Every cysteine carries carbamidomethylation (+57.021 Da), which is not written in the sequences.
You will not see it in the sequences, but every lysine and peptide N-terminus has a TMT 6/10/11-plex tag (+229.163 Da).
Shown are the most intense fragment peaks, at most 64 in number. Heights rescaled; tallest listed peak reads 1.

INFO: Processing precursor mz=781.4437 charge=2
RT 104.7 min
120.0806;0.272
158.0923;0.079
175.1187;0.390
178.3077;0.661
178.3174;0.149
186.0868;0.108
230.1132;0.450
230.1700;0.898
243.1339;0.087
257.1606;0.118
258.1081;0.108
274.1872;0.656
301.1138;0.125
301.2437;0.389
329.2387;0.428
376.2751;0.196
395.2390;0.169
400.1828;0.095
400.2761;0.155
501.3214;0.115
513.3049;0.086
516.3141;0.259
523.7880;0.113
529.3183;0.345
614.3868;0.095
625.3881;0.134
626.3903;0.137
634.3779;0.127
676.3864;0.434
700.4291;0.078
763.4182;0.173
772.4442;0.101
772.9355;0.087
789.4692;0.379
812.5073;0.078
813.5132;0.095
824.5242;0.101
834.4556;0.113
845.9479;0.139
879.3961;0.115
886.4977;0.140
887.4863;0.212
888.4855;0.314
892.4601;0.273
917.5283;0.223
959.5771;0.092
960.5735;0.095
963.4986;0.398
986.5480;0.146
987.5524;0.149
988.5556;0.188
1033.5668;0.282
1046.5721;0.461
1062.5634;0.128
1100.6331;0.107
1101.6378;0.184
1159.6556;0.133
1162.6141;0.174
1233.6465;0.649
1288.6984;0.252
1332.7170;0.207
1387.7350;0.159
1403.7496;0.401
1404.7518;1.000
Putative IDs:
1. VAEFLQELEVR - 0.99
Modified residues: only the fixed ones | Calculated monoisotopic mass: 1560.8714 Da | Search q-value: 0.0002 | Observed mass: 1560.873 Da | Order not fixed by the main ion series: none
Ion assignments: [(120.0806, "Imm-F"), (158.0923, "y1-NH3"), (175.1187, "y1"), (230.1132, "internal-QE-CO"), (230.1700, "tag ion"), (243.1339, "internal-EL"), (257.1606, "y2-NH3"), (258.1081, "internal-QE"), (274.1872, "y2"), (301.2437, "a1"), (329.2387, "b1"), (400.2761, "b2"), (501.3214, "a3"), (516.3141, "y4"), (529.3183, "b3"), (676.3864, "b4"), (772.4442, "prec-H2O^2"), (772.9355, "prec-NH3^2"), (789.4692, "b5"), (886.4977, "y7"), (917.5283, "b6"), (1033.5668, "y8"), (1046.5721, "b7"), (1159.6556, "b8"), (1162.6141, "y9"), (1233.6465, "y10"), (1288.6984, "b9")]

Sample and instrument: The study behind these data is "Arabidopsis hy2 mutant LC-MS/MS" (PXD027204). In terms of species, the sample is from Arabidopsis thaliana. Conditions of this sample: strain: Col-4; material: seedlings; genotype: wild type; medium: half-strength Murashige and Skoog, 1% sucrose, agar; fraction: 5. For digestion, trypsin was used. MS/MS on Orbitrap Fusion Lumos, fragmentation by HCD.